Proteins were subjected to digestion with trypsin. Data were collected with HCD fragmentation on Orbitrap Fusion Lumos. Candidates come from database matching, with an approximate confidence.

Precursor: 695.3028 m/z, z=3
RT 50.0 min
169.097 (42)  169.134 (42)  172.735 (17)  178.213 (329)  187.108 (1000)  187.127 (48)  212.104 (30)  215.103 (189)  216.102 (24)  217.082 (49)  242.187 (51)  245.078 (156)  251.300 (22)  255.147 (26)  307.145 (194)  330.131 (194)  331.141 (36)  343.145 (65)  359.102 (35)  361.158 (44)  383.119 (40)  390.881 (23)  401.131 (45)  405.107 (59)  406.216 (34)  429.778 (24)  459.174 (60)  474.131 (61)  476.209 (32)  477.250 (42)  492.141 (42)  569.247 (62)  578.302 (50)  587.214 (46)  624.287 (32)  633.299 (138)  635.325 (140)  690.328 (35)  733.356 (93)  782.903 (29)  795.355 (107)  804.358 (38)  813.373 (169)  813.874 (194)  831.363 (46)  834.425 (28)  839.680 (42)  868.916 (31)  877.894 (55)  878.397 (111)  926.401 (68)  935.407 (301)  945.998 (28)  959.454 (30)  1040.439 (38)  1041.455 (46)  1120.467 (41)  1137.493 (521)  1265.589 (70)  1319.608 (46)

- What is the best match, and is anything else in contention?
  DVDEC[Carbamidomethyl]SLKPNMC[Carbamidomethyl]GTAVC[Carbamidomethyl]K
Match confidence: 99%

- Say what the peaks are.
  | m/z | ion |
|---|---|
| 187.108 | a_2 |
| 212.104 | internal-PN |
| 215.103 | b_2 |
| 217.082 | internal-DE-CO |
| 242.187 | internal-LK |
| 245.078 | internal-DE |
| 307.145 | y_2 |
| 330.131 | b_3 |
| 343.145 | internal-PNM |
| 361.158 | internal-C[Carbamidomethyl]SL |
| 406.216 | y_3 |
| 459.174 | b_4 |
| 477.250 | y_4 |
| 492.141 | internal-DEC[Carbamidomethyl]S |
| 569.247 | y_10^2+ |
| 578.302 | y_5 |
| 624.287 | y_11-H2O^2+ |
| 633.299 | y_11^2+ |
| 635.325 | y_6 |
| 733.356 | y_13^2+ |
| 795.355 | y_7 |
| 804.358 | y_14-H2O^2+ |
| 813.373 | y_14^2+ |
| 813.874 | y_14^2+ M+1 |
| 877.894 | y_15^2+ |
| 878.397 | y_15^2+ M+1 |
| 926.401 | y_8 |
| 935.407 | y_16^2+ |
| 1040.439 | y_9 |
| 1120.467 | y_10-NH3 |
| 1137.493 | y_10 |
| 1265.589 | y_11 |

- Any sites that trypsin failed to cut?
  No.

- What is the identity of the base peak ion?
  m/z 187.108 is labelled a_2, which refers to the first 2 residues (DV), charge 1+, minus CO.